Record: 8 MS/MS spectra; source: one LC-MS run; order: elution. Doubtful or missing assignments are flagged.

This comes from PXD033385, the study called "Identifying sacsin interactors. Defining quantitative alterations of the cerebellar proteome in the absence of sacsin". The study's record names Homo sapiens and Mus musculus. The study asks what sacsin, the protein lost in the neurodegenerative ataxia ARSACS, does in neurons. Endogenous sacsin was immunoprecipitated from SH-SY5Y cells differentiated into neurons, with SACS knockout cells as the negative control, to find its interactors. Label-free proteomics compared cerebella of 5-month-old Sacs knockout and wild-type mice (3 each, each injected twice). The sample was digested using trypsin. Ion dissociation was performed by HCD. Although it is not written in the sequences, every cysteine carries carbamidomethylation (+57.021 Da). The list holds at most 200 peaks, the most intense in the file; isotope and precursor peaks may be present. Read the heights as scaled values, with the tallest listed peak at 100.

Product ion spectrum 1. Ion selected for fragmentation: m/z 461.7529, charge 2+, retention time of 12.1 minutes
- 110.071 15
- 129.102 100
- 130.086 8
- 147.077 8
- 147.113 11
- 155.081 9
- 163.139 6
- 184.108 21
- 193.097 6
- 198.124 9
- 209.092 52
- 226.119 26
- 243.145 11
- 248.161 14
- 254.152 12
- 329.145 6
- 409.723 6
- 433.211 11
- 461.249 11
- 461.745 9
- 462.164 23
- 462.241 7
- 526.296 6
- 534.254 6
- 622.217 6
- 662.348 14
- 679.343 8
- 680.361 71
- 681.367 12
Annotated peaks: {"147.11": "y1+ +K", "680.36": "y5+", "243.15": "b2+ +KN", "129.10": "y1-H2O+", "130.09": "y1-NH3+", "662.35": "y5-H2O+", "226.12": "b2-NH3+", "534.25": "EEFK internal", "681.37": "y5+ isotope"}
Best hit: KNEEFKK (prob. 0.55)

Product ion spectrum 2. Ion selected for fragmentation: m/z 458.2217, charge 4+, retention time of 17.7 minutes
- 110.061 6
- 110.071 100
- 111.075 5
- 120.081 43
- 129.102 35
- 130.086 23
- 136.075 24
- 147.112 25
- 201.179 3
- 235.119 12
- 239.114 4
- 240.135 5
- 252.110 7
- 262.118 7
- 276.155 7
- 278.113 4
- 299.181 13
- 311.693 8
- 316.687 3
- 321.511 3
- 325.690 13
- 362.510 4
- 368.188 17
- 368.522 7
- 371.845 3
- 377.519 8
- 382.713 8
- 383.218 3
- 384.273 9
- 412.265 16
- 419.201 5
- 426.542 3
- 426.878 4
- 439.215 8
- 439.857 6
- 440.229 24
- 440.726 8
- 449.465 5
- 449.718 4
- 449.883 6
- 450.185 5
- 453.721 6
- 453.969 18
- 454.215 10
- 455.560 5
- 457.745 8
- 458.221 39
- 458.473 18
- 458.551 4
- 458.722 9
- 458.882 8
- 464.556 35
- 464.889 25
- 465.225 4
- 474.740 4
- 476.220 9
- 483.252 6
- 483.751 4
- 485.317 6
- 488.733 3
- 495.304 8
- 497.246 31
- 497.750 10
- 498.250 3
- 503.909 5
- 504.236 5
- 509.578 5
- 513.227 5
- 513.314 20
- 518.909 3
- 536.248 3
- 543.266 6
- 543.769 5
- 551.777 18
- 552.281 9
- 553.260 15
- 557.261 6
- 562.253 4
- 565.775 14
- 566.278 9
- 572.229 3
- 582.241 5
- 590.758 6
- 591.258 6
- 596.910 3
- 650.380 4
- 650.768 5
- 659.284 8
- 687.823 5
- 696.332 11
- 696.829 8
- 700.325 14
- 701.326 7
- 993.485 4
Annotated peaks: {"147.11": "y1+ +K", "276.16": "y2+ +E", "439.22": "y3+ +Y", "553.26": "y4+ +N", "700.33": "y5+ +F", "419.20": "y6++ +H", "476.22": "y7++ +N", "590.76": "y9++ +ND", "659.28": "y10++ +H", "439.86": "y10+++", "299.18": "b3+ +RAA", "412.27": "b4+ +L", "513.31": "b5+ +T", "650.38": "b6+ +H", "325.69": "b6++", "382.71": "b7++ +N", "440.23": "b8++ +D", "993.49": "b9+ +N", "497.25": "b9++", "565.78": "b10++ +H", "377.52": "b10+++", "426.54": "b11+++ +F", "696.33": "b12++ +N", "464.56": "b12+++", "518.91": "b13+++ +Y", "129.10": "y1-H2O+", "130.09": "y1-NH3+", "582.24": "y9-NH3++", "650.77": "y10-NH3++", "495.30": "b5-H2O+", "316.69": "b6-H2O++", "488.73": "b9-NH3++", "557.26": "b10-NH3++", "687.82": "b12-NH3++", "384.27": "a4+", "485.32": "a5+", "453.72": "p-H2O++++", "453.97": "p-NH3++++", "458.22": "p++++", "239.11": "TH internal", "252.11": "HN internal", "262.12": "FN internal", "278.11": "NY internal", "110.07": "immonium H", "120.08": "immonium F", "136.08": "immonium Y", "111.08": "immonium H isotope", "383.22": "b7++ isotope", "426.88": "b11+++ isotope", "454.22": "p-NH3++++ isotope", "458.47": "p++++ isotope", "458.72": "p++++ 2nd isotope", "464.89": "b12+++ isotope", "465.23": "b12+++ 2nd isotope", "497.75": "b9++ isotope", "498.25": "b9++ 2nd isotope", "566.28": "b10++ isotope", "591.26": "y9++ isotope", "696.83": "b12++ isotope", "701.33": "y5+ isotope"}
Best hit: RAALTHNDNHFNYEK (prob. 0.99)
Precursor mass error: -1.5 ppm

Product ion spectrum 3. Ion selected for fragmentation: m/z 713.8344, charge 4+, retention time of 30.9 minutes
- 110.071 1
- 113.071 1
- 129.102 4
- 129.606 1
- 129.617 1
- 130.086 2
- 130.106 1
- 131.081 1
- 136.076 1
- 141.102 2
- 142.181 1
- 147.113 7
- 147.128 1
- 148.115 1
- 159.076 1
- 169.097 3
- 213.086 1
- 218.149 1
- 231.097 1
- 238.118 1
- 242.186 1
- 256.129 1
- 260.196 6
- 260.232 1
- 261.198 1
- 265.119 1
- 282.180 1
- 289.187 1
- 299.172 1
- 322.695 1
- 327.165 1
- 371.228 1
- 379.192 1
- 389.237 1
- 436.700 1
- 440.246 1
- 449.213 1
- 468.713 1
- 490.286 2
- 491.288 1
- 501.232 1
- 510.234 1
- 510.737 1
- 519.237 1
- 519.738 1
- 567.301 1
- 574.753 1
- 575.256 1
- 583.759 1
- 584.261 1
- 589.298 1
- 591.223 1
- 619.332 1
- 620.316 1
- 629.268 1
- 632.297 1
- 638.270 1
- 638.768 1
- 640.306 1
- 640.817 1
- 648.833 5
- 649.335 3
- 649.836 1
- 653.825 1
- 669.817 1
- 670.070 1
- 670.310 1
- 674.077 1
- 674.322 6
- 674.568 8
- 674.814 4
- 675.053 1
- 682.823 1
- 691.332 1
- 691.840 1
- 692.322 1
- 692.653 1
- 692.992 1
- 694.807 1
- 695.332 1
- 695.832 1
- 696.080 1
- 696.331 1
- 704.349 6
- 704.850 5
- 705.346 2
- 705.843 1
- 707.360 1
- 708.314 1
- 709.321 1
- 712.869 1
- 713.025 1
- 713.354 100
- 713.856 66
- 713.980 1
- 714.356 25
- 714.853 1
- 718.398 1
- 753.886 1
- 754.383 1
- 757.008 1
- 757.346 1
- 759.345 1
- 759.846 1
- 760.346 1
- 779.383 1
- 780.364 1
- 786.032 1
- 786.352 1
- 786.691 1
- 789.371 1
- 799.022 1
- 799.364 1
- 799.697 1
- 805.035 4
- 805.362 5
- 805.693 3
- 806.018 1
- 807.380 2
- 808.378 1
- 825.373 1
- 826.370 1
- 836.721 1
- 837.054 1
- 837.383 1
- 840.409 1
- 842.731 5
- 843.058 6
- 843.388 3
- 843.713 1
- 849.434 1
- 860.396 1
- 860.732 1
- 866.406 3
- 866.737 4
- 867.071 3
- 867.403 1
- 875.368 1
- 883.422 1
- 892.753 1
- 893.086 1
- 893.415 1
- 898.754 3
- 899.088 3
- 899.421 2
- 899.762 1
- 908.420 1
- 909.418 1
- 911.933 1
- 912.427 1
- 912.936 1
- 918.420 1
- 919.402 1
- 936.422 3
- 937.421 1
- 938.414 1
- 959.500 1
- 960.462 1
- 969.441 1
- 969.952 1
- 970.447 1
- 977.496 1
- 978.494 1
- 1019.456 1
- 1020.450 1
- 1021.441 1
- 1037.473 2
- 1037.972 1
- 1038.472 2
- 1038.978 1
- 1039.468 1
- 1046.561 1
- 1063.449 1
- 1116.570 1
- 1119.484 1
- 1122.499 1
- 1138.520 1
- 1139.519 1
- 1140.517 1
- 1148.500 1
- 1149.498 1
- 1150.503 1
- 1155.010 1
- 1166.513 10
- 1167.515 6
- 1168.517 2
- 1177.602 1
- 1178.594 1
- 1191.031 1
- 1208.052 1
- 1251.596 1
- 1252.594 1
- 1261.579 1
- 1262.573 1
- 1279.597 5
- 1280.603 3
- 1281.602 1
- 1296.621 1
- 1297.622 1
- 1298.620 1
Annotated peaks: {"147.11": "y1+ +K", "218.15": "y2+ +A", "289.19": "y3+ +A", "322.70": "y6++ +RAQ", "1046.56": "y10+", "1177.60": "y11+ +M", "589.30": "y11++", "653.83": "y12++ +E", "753.89": "y14++ +SL", "883.42": "y17++ +SGD", "911.93": "y18++ +G", "969.44": "y19++ +D", "692.32": "y20+++ +H", "757.01": "y22+++ +GH", "786.03": "y23+++ +S", "805.04": "y24+++ +G", "842.73": "y25+++ +L", "866.41": "y26+++ +A", "898.75": "y27+++ +P", "674.32": "y27++++", "696.08": "y28++++ +S", "159.08": "b2+ +AS", "256.13": "b3+ +P", "327.17": "b4+ +A", "440.25": "b5+ +L", "129.10": "y1-H2O+", "130.09": "y1-NH3+", "238.12": "b3-H2O+", "449.21": "b10-H2O++", "131.08": "a2+", "299.17": "a4+", "282.18": "PAL internal", "110.07": "immonium H", "148.12": "y1+ isotope", "674.57": "y27++++ isotope", "674.81": "y27++++ 2nd isotope", "692.65": "y20+++ isotope", "692.99": "y20+++ 2nd isotope", "696.33": "y28++++ isotope", "754.38": "y14++ isotope", "757.35": "y22+++ isotope", "843.06": "y25+++ isotope", "843.39": "y25+++ 2nd isotope", "866.74": "y26+++ isotope", "867.07": "y26+++ 2nd isotope", "867.40": "y26+++ 3rd isotope", "899.09": "y27+++ isotope", "899.42": "y27+++ 2nd isotope", "899.76": "y27+++ 3rd isotope", "912.43": "y18++ isotope", "912.94": "y18++ 2nd isotope", "969.95": "y19++ isotope", "970.45": "y19++ 2nd isotope"}
Best hit: ASPALGSGHHDGSGDSLEMSSLDRAQAAK (prob. 0.99)
Precursor mass error: -2.5 ppm
Another precursor seems to contribute: EYRQMVETELK/2 at m/z 713.35, with y2+ 260.20, y3+ 389.24, y4+ 490.29, y5+ 619.33, b5+ 708.31, y6+ 718.40, b6+ 807.38, y7+ 849.43, b7+ 936.42, y8+ 977.50, b8+ 1037.47, b9+ 1166.51, b10+ 1279.60

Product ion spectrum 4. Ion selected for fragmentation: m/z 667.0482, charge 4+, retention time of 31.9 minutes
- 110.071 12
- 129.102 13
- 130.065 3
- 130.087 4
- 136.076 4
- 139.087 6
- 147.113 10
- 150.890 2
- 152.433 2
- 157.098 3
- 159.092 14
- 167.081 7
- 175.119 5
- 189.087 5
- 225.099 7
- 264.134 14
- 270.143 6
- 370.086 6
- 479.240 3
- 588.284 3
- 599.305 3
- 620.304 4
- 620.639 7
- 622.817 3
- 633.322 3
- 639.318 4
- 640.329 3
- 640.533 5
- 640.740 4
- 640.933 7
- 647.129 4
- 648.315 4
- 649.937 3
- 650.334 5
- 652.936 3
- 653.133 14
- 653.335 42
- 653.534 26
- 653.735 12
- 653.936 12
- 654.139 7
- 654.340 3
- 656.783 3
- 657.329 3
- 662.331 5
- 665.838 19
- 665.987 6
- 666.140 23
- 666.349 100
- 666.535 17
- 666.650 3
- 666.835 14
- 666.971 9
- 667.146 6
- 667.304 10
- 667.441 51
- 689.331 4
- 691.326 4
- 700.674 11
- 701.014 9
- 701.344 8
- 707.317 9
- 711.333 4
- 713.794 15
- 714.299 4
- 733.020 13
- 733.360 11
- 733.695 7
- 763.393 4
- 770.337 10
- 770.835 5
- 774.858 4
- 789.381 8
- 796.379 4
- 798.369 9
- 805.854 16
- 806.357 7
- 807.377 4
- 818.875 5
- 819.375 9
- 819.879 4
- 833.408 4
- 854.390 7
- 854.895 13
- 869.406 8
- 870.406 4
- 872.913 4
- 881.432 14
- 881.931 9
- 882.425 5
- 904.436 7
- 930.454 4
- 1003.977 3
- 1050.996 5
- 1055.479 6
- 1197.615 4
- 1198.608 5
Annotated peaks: {"147.11": "y1+ +K", "711.33": "y6+", "798.37": "y7+ +S", "869.41": "y8+ +A", "1055.48": "y9+ +W", "620.30": "y11++ +LA", "225.10": "b2+ +HS", "713.79": "b13++", "770.34": "b14++ +L", "805.85": "b15++ +A", "129.10": "y1-H2O+", "130.09": "y1-NH3+", "110.07": "immonium H", "136.08": "immonium Y", "159.09": "immonium W", "714.30": "b13++ isotope", "770.84": "b14++ isotope", "806.36": "b15++ isotope", "870.41": "y8+ isotope"}
Best hit: HSPESSRGQCGENLAWASYDQTGK (prob. 0.90)
Precursor mass error: +0.5 ppm

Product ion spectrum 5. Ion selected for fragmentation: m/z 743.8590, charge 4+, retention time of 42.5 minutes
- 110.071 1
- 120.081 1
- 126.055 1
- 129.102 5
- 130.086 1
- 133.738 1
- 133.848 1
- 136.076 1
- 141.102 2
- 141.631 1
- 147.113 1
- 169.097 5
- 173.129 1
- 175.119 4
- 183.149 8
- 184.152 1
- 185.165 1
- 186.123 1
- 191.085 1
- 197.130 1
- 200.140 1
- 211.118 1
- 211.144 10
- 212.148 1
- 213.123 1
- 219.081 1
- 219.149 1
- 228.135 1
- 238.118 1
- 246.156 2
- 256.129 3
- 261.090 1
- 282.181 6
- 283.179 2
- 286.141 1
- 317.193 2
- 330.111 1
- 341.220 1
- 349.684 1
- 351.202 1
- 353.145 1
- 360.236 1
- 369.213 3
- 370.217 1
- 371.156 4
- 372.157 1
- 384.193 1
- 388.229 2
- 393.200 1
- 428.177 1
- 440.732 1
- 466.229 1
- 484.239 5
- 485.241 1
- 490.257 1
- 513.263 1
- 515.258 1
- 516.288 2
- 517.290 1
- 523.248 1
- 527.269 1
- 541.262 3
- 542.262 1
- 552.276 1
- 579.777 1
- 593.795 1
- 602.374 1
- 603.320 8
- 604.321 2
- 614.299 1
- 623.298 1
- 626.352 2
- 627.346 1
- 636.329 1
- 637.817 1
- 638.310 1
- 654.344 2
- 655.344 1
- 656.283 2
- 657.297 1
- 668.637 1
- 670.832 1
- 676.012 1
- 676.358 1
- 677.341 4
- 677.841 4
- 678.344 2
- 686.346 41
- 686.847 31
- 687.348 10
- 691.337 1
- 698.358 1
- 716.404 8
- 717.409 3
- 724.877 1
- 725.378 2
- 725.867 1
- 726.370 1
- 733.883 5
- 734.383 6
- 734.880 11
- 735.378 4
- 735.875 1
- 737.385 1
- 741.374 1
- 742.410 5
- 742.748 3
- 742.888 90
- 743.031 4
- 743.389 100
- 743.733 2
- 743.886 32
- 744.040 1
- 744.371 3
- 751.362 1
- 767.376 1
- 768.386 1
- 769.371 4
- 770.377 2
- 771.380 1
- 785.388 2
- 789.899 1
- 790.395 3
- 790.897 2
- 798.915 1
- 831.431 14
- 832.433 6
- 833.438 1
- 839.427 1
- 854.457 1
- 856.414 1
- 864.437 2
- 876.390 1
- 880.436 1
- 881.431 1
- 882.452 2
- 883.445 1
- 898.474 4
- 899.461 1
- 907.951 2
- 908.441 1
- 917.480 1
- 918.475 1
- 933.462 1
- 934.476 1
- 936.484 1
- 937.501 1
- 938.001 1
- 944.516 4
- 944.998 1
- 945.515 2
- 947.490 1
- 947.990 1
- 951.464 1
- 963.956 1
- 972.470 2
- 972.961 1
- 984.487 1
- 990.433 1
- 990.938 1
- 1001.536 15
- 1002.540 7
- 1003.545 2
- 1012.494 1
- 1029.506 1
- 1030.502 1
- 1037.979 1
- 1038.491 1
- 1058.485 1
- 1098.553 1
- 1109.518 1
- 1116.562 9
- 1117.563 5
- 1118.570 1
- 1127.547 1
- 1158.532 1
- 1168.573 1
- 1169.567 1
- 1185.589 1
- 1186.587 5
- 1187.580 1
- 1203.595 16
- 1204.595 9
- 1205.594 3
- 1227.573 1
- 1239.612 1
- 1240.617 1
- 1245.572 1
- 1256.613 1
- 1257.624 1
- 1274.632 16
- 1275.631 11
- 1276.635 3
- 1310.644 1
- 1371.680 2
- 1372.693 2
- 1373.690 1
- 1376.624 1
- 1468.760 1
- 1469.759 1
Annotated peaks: {"147.11": "y1+ +K", "360.24": "y3+ +GR", "917.48": "y7+", "1186.59": "y10+ +PGD", "593.80": "y10++", "1371.68": "y12+ +GK", "686.35": "y12++", "1468.76": "y13+ +P", "734.88": "y13++", "490.26": "y13+++", "798.92": "y14++ +Q", "864.44": "y15++ +M", "907.95": "y16++ +S", "972.47": "y17++ +E", "1037.98": "y18++ +M", "186.12": "b2+ +KG", "698.36": "b6+", "349.68": "b6++", "785.39": "b7+ +S", "393.20": "b7++", "898.47": "b8+ +L", "1029.51": "b9+ +M", "515.26": "b9++", "579.78": "b10++ +E", "1245.57": "b11+ +S", "623.30": "b11++", "1376.62": "b12+ +M", "129.10": "y1-H2O+", "130.09": "y1-NH3+", "899.46": "y7-H2O+", "1168.57": "y10-H2O+", "677.34": "y12-H2O++", "677.84": "y12-NH3++", "725.87": "y13-H2O++", "726.37": "y13-NH3++", "789.90": "y14-H2O++", "790.40": "y14-NH3++", "963.96": "y17-NH3++", "169.10": "b2-NH3+", "767.38": "b7-H2O+", "384.19": "b7-H2O++", "440.73": "b8-H2O++", "1012.49": "b9-NH3+", "1227.57": "b11-H2O+", "614.30": "b11-H2O++", "933.46": "b17-H2O++", "552.28": "PGKPGD internal", "678.34": "y12-NH3++ isotope", "686.85": "y12++ isotope", "687.35": "y12++ 2nd isotope", "735.38": "y13++ isotope", "735.88": "y13++ 2nd isotope", "768.39": "b7-H2O+ isotope", "790.90": "y14-NH3++ isotope", "918.48": "y7+ isotope", "1030.50": "b9+ isotope", "1169.57": "y10-H2O+ isotope", "1372.69": "y12+ isotope", "1373.69": "y12+ 2nd isotope", "1469.76": "y13+ isotope"}
Best hit: KGQQQQSLMESMQPGKPGDWELEGRK (prob. 0.90)
Precursor mass error: -7.1 ppm
Protein match: Rho guanine nucleotide exchange factor 33 (Arhgef33, Q8BW86)

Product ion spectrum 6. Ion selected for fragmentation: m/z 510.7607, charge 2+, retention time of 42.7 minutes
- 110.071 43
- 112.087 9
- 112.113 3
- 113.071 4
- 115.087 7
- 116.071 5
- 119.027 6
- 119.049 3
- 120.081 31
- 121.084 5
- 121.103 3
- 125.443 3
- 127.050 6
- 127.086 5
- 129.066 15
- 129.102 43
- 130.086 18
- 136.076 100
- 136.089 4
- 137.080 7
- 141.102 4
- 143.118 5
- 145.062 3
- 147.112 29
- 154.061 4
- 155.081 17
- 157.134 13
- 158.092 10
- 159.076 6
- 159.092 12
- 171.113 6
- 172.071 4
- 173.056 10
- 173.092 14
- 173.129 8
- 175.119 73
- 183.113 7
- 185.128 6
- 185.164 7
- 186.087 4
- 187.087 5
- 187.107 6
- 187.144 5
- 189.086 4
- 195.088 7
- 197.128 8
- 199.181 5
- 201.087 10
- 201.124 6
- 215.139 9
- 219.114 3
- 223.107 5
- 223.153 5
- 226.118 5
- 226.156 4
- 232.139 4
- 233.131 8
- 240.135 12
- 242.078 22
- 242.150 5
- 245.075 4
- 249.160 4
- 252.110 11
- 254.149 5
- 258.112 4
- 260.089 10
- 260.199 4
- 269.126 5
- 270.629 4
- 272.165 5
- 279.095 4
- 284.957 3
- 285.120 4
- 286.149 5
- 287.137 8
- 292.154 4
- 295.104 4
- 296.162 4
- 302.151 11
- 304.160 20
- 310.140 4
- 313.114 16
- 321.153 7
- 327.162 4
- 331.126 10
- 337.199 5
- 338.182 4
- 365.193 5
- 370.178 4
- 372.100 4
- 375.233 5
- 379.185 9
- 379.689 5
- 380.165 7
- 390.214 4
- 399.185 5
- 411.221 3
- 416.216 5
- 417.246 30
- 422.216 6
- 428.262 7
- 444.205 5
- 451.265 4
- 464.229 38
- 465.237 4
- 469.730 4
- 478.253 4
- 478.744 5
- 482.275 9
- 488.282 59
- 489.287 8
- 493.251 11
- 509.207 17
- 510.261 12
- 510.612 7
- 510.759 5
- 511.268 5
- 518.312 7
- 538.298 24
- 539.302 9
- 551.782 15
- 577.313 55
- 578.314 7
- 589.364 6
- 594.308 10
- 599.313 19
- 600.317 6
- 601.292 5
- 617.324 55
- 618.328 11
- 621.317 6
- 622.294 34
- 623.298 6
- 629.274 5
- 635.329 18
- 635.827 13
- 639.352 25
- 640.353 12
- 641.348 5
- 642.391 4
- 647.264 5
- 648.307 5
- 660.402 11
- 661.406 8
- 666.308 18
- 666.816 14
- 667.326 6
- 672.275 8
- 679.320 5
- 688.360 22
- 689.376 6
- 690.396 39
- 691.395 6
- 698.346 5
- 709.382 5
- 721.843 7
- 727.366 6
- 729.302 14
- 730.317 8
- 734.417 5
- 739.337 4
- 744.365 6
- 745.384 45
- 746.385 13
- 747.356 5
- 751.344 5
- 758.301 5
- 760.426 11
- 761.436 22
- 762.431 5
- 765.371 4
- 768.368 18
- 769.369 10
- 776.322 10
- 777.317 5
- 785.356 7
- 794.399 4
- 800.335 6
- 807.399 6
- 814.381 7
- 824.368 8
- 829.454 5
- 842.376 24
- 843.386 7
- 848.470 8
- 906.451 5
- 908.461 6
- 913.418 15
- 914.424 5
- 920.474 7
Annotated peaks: {"175.12": "y1+ +R", "464.23": "y4+ +SAM", "577.31": "y5+ +I", "690.40": "y6+ +L", "761.44": "y7+ +A", "848.47": "y8+ +S", "173.06": "b2+ +DG", "260.09": "b3+ +S", "331.13": "b4+ +A", "444.21": "b5+ +L", "158.09": "y1-NH3+", "242.08": "b3-H2O+", "313.11": "b4-H2O+", "145.06": "a2+", "416.22": "a5+", "510.76": "p++", "112.09": "immonium R-NH3", "578.31": "y5+ isotope", "691.40": "y6+ isotope"}
Best hit: DGSALISAMR (prob. 0.99)
Precursor mass error: -0.1 ppm
Protein match: Oligophrenin-1 (Ophn1, Q99J31)

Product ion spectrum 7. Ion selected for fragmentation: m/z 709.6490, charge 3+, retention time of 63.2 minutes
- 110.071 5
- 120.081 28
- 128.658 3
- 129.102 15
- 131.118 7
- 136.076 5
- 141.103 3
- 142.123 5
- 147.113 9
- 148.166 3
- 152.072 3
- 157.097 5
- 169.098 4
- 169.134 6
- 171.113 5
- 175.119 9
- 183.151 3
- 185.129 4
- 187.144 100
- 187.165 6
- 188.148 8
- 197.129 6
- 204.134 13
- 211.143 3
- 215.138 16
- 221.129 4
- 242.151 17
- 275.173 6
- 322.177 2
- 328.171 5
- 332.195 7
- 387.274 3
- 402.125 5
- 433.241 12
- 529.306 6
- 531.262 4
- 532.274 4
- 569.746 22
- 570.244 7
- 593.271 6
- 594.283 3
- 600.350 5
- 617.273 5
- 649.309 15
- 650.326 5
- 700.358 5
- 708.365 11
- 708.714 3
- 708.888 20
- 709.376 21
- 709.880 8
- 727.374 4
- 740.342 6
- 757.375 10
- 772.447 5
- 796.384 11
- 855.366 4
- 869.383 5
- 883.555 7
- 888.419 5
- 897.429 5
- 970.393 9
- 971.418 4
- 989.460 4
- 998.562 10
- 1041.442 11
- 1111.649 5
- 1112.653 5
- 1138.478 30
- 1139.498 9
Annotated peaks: {"147.11": "y1+ +K", "433.24": "y4+ +QGT", "593.27": "y5+ +C", "740.34": "y6+ +F", "855.37": "y7+ +D", "970.39": "y8+ +D", "1041.44": "y9+ +A", "1138.48": "y10+ +P", "569.75": "y10++", "242.15": "b2+ +LQ", "700.36": "b6+", "757.38": "b7+ +G", "888.42": "b8+ +M", "989.46": "b9+ +T", "129.10": "y1-H2O+", "328.17": "MPV internal", "120.08": "immonium F", "570.24": "y10++ isotope"}
Best hit: LQMPVMGMTPADDFCQGTK (prob. 0.99)
Precursor mass error: -2.5 ppm
Protein match: Dihydropyrimidinase-related protein 4 (Dpysl4, O35098)

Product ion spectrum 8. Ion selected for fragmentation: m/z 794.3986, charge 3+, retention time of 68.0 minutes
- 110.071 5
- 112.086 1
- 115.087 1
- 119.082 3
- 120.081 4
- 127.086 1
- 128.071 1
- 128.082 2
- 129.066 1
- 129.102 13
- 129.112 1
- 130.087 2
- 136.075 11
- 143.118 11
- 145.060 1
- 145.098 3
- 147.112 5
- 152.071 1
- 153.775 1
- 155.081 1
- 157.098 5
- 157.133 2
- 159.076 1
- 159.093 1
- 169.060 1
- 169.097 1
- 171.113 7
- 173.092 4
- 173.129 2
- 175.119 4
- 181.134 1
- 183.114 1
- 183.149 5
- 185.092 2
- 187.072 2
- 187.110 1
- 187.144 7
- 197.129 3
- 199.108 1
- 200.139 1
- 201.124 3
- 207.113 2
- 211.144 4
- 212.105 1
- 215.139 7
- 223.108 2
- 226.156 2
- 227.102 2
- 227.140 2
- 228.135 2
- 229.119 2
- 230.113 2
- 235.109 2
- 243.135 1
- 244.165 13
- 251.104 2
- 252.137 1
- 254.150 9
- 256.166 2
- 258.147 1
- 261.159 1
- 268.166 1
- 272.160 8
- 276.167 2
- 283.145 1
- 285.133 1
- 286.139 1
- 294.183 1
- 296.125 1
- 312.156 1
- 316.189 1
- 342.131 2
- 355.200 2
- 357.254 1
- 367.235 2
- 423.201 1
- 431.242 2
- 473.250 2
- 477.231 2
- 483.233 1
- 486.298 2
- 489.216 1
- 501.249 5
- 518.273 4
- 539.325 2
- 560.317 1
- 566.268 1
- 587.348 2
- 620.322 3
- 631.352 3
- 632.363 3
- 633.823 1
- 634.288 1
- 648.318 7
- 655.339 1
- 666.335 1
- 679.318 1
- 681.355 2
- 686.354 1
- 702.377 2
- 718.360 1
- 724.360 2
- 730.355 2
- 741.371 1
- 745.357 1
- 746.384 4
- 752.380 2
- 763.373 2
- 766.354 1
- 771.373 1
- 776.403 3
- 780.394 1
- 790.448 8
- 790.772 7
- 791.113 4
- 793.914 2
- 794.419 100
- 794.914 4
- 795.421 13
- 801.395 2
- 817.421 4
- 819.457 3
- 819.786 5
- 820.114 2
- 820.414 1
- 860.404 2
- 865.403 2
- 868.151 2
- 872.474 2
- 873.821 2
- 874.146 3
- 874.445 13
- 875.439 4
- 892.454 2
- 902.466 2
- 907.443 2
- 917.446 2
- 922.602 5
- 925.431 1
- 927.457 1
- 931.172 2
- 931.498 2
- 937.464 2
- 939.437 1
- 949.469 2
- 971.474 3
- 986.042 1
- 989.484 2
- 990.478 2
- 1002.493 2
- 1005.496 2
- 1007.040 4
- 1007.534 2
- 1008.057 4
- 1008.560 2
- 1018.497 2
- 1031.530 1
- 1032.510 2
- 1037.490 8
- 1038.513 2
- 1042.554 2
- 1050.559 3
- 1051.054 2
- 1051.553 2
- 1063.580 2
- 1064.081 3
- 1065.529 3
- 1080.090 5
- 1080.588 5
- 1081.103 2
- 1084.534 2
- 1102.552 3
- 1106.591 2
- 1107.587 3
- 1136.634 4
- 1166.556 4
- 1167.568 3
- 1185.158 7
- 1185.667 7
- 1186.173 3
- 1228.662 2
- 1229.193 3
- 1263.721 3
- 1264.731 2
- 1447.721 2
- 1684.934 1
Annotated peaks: {"175.12": "y1+ +R", "276.17": "y2+ +T", "560.32": "y5+ +NAV", "631.35": "y6+ +A", "746.38": "y7+ +D", "817.42": "y8+ +A", "874.45": "y9+ +G", "1037.49": "y10+ +Y", "1166.56": "y11+ +E", "730.36": "b6+", "801.40": "b7+ +A", "989.48": "b9+ +TS", "1102.55": "b10+ +L", "971.47": "b9-H2O+", "1084.53": "b10-H2O+", "112.09": "immonium R-NH3", "136.08": "immonium Y", "1167.57": "y11+ isotope"}
Best hit: KNQMDIATSLLEYGADANAVTR (prob. 0.99)
Precursor mass error: +2.0 ppm
Protein match: Ankyrin-3 (Ank3, G5E8K5)
Another precursor seems to contribute: GITITAYSPLGSPDRPSAKPEDPLLLEIPK/4 at m/z 794.69, with y1+ 147.11, b2+ 171.11, y2+ 244.17, b3+ 272.16, y3+ 357.25, b5+ 486.30, y8+ 922.60, y11+ 1263.72